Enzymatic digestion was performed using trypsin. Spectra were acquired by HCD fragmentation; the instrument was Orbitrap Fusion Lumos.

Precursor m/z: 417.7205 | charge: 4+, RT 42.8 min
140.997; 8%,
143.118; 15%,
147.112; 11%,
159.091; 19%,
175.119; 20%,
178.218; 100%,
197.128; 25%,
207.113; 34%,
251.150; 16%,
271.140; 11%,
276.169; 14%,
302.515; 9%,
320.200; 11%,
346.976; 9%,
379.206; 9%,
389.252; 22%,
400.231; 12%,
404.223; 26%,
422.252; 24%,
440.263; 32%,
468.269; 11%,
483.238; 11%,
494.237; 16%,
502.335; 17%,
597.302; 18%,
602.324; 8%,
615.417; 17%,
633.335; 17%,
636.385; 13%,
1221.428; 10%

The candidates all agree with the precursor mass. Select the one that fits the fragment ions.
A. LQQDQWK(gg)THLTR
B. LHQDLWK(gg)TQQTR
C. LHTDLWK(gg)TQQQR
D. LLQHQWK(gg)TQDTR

B (LHQDLWK(gg)TQQTR).

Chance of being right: 99%
Annotated peaks: y3 (404.223); y1 (175.119); immonium W (159.091); y5 (633.335); b2 (251.150); b4 (494.237); y2 (276.169); b3 (379.206)